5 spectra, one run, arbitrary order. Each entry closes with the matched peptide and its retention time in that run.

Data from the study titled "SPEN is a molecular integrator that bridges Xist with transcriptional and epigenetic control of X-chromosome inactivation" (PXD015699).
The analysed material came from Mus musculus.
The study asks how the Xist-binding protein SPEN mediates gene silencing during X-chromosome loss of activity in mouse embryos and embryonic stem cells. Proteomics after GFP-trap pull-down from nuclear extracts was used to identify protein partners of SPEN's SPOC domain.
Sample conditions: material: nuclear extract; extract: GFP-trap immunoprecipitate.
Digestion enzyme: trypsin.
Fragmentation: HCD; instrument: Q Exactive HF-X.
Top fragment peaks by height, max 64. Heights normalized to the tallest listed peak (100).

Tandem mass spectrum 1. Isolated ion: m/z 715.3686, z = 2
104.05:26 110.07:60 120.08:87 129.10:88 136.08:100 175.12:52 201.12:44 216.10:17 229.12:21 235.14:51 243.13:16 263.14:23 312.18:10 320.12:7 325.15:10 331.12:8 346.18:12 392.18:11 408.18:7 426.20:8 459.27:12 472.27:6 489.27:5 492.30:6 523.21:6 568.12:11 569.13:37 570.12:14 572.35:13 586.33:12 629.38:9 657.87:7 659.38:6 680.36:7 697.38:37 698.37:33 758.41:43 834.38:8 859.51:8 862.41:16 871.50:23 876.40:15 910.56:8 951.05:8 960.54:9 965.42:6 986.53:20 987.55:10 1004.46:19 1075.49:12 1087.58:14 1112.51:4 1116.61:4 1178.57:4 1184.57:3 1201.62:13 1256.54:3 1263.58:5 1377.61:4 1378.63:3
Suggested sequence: EVNTDLGELLNGR
Certainty: very high
Identified fragments:
104.05 26 n/a
110.07 60 n/a
120.08 87 n/a
129.10 88 n/a
136.08 100 n/a
175.12 52 y1
201.12 44 a2
216.10 17 n/a
229.12 21 b2
235.14 51 n/a
243.13 16 n/a
263.14 23 n/a
312.18 10 n/a
320.12 7 n/a
325.15 10 b3-18
331.12 8 int NTD
346.18 12 y3
392.18 11 n/a
408.18 7 n/a
426.20 8 b4-18
459.27 12 y4
472.27 6 n/a
489.27 5 n/a
492.30 6 n/a
523.21 6 n/a
568.12 11 n/a
569.13 37 n/a
570.12 14 n/a
572.35 13 y5
586.33 12 n/a
629.38 9 n/a
657.87 7 n/a
659.38 6 n/a
680.36 7 n/a
697.38 37 n/a
698.37 33 n/a
758.41 43 y7
834.38 8 n/a
859.51 8 n/a
862.41 16 n/a
871.50 23 y8
876.40 15 n/a
910.56 8 n/a
951.05 8 n/a
960.54 9 n/a
965.42 6 n/a
986.53 20 y9
987.55 10 n/a
1004.46 19 n/a
1075.49 12 n/a
1087.58 14 y10
1112.51 4 n/a
1116.61 4 n/a
1178.57 4 n/a
1184.57 3 n/a
1201.62 13 y11
1256.54 3 n/a
1263.58 5 n/a
1377.61 4 n/a
1378.63 3 n/a
Eluted at 69.2 min

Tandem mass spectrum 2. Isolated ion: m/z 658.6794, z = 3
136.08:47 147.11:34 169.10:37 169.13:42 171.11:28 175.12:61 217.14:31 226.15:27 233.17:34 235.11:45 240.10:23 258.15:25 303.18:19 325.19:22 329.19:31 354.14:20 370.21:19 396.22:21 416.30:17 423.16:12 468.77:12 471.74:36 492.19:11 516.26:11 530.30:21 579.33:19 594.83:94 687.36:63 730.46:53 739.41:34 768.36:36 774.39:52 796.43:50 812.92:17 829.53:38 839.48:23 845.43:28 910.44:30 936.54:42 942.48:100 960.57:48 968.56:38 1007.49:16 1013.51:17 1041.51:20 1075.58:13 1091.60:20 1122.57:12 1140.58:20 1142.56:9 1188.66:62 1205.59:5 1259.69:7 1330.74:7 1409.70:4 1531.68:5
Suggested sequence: QQNSSVAAPMMVSNILKR
Certainty: very high
Identified fragments:
136.08 47 n/a
147.11 34 n/a
169.10 37 n/a
169.13 42 n/a
171.11 28 n/a
175.12 61 y1
217.14 31 n/a
226.15 27 n/a
233.17 34 n/a
235.11 45 n/a
240.10 23 b2-17
258.15 25 int SVA
303.18 19 n/a
325.19 22 n/a
329.19 31 n/a
354.14 20 b3-17
370.21 19 n/a
396.22 21 n/a
416.30 17 y3
423.16 12 n/a
468.77 12 n/a
471.74 36 n/a
492.19 11 n/a
516.26 11 n/a
530.30 21 n/a
579.33 19 n/a
594.83 94 y10(2+)
687.36 63 n/a
730.46 53 y6
739.41 34 n/a
768.36 36 b8-18
774.39 52 n/a
796.43 50 n/a
812.92 17 n/a
829.53 38 y7
839.48 23 n/a
845.43 28 n/a
910.44 30 n/a
936.54 42 n/a
942.48 100 n/a
960.57 48 y8
968.56 38 n/a
1007.49 16 n/a
1013.51 17 n/a
1041.51 20 n/a
1075.58 13 n/a
1091.60 20 y9
1122.57 12 n/a
1140.58 20 n/a
1142.56 9 n/a
1188.66 62 y10
1205.59 5 n/a
1259.69 7 y11
1330.74 7 y12
1409.70 4 n/a
1531.68 5 n/a
Eluted at 59.3 min

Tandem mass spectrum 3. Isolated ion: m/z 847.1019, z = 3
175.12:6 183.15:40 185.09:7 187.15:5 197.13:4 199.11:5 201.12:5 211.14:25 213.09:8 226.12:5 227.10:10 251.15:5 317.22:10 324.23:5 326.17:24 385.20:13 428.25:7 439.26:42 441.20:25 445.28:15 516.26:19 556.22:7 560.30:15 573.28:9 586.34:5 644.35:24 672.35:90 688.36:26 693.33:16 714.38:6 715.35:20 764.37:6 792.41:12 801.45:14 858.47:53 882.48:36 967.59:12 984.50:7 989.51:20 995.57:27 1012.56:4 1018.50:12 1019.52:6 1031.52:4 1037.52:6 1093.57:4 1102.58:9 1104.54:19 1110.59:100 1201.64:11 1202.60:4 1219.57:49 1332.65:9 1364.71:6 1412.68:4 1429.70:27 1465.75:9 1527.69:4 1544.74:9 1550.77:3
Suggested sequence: RFPDGVPLLDPIDDMGIQDQGLK
Certainty: very high
Identified fragments:
175.12 6 n/a
183.15 40 int PL-28
185.09 7 int PD-28
187.15 5 n/a
197.13 4 int VP
199.11 5 n/a
201.12 5 n/a
211.14 25 int PL
213.09 8 int PD
226.12 5 n/a
227.10 10 n/a
251.15 5 n/a
317.22 10 y3
324.23 5 int PLL
326.17 24 int LDP
385.20 13 b7(2+)
428.25 7 y4-17
439.26 42 int PLLD
441.20 25 int DPID
445.28 15 y4
516.26 19 b4
556.22 7 n/a
560.30 15 y5
573.28 9 b5
586.34 5 n/a
644.35 24 a6
672.35 90 b6
688.36 26 y6
693.33 16 n/a
714.38 6 n/a
715.35 20 y13(2+)
764.37 6 n/a
792.41 12 n/a
801.45 14 y7
858.47 53 y8
882.48 36 b8
967.59 12 n/a
984.50 7 n/a
989.51 20 y9
995.57 27 b9
1012.56 4 n/a
1018.50 12 n/a
1019.52 6 n/a
1031.52 4 n/a
1037.52 6 n/a
1093.57 4 b10-17
1102.58 9 n/a
1104.54 19 y10
1110.59 100 b10
1201.64 11 n/a
1202.60 4 n/a
1219.57 49 y11
1332.65 9 y12
1364.71 6 n/a
1412.68 4 y13-17
1429.70 27 y13
1465.75 9 n/a
1527.69 4 y14-17
1544.74 9 y14
1550.77 3 n/a
Eluted at 90.0 min

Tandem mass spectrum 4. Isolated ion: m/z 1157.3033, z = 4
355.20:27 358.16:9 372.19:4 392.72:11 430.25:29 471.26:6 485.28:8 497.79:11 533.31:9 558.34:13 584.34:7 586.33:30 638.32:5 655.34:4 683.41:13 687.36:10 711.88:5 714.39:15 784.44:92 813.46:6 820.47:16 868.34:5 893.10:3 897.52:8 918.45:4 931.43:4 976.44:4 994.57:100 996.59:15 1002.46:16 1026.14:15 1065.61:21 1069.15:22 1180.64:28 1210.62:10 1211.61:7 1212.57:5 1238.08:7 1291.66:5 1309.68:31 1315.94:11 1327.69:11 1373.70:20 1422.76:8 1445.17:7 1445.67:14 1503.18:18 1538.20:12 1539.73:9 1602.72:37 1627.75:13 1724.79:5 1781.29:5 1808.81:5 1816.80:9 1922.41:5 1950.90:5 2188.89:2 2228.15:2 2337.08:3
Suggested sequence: DKQVLVHWGFYPDSYDTWVHSNDVDAEIEDAPIPEKPWK
Certainty: very high
Identified fragments:
355.20 27 b9(3+)
358.16 9 int IED
372.19 4 b3
392.72 11 y6(2+)
430.25 29 y3
471.26 6 b4
485.28 8 n/a
497.79 11 y8(2+)
533.31 9 y9(2+)
558.34 13 y4
584.34 7 b5
586.33 30 n/a
638.32 5 n/a
655.34 4 y11(2+)
683.41 13 b6
687.36 10 b11(2+)
711.88 5 y12(2+)
714.39 15 n/a
784.44 92 y6
813.46 6 n/a
820.47 16 b7
868.34 5 n/a
893.10 3 n/a
897.52 8 y7
918.45 4 b15(2+)
931.43 4 n/a
976.44 4 n/a
994.57 100 y8
996.59 15 n/a
1002.46 16 n/a
1026.14 15 n/a
1065.61 21 y9
1069.15 22 n/a
1180.64 28 y10
1210.62 10 b10
1211.61 7 n/a
1212.57 5 n/a
1238.08 7 n/a
1291.66 5 y11-18
1309.68 31 y11
1315.94 11 n/a
1327.69 11 n/a
1373.70 20 b11
1422.76 8 y12
1445.17 7 b24(2+)
1445.67 14 b24(2+) M+1
1503.18 18 n/a
1538.20 12 b26(2+)
1539.73 9 n/a
1602.72 37 b27(2+)
1627.75 13 n/a
1724.79 5 n/a
1781.29 5 b30(2+)
1808.81 5 n/a
1816.80 9 b31(2+)
1922.41 5 n/a
1950.90 5 b16
2188.89 2 n/a
2228.15 2 n/a
2337.08 3 b19
Eluted at 82.8 min

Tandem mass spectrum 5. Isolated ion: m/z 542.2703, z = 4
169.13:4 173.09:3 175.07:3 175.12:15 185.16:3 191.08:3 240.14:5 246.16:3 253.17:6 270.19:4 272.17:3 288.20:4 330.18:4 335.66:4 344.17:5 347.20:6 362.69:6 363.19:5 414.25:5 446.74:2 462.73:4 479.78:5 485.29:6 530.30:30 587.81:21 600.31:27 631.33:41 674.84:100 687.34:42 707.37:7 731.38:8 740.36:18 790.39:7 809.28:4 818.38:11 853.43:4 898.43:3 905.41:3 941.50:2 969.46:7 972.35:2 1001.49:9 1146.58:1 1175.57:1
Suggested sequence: LRSQDSMSSDTARTSPVTAR
Certainty: very high
Identified fragments:
169.13 4 n/a
173.09 3 int TA
175.07 3 int SS
175.12 15 y1
185.16 3 n/a
191.08 3 n/a
240.14 5 n/a
246.16 3 y2
253.17 6 b2-17
270.19 4 b2
272.17 3 y5(2+)
288.20 4 n/a
330.18 4 y3-17
335.66 4 b6-17(2+)
344.17 5 b6(2+)
347.20 6 y3
362.69 6 n/a
363.19 5 n/a
414.25 5 n/a
446.74 2 n/a
462.73 4 n/a
479.78 5 y9(2+)
485.29 6 b4
530.30 30 y10(2+)
587.81 21 y11(2+)
600.31 27 b5
631.33 41 y12(2+)
674.84 100 y13(2+)
687.34 42 b6
707.37 7 n/a
731.38 8 n/a
740.36 18 y14(2+)
790.39 7 a7
809.28 4 n/a
818.38 11 b7
853.43 4 n/a
898.43 3 n/a
905.41 3 b8
941.50 2 n/a
969.46 7 n/a
972.35 2 n/a
1001.49 9 n/a
1146.58 1 n/a
1175.57 1 n/a
Eluted at 26.8 min